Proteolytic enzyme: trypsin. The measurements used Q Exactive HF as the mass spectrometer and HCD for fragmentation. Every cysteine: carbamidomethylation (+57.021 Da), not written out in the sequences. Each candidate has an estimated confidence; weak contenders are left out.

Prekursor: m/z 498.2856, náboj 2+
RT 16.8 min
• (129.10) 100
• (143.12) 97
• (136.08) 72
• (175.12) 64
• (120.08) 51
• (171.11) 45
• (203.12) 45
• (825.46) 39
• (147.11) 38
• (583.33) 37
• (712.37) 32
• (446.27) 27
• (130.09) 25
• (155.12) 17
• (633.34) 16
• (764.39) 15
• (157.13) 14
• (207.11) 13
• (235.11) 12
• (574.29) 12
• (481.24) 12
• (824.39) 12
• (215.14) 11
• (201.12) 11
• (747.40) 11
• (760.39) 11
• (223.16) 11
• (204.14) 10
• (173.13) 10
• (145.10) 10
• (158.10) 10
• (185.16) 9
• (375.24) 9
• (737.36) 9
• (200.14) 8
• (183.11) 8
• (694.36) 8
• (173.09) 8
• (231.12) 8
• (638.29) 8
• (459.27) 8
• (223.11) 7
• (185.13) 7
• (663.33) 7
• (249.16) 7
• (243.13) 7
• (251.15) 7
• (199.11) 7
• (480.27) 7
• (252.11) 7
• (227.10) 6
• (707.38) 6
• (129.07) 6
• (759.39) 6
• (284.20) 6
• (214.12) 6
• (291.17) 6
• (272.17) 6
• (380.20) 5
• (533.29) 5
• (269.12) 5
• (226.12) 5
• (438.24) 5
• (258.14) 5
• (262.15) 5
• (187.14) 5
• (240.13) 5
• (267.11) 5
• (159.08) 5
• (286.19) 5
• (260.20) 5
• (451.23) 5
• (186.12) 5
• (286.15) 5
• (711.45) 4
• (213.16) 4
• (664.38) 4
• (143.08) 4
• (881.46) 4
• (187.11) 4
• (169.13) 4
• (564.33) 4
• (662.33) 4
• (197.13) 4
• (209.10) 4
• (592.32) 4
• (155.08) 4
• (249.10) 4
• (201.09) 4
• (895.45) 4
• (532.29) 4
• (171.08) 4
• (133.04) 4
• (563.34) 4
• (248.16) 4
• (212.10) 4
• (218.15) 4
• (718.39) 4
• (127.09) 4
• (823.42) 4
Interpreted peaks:
a2	143.12
y1	175.12
b2	171.11
y7	825.46
y5	583.33
y6	712.37
y4	446.27
y3	375.24
y6-H2O	694.36
b3	284.20
int LEH	380.20
y2	262.15
int LEHA	451.23
b5-H2O	532.29
Top candidate: AVLEHALSR
Confidence in the match: firm
Modified residues: none | Explained intensity: 30% | Bond coverage: 7 of 8 | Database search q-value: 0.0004 | Measured neutral mass: 994.557 Da | Order not shown by the fragments: A1-V2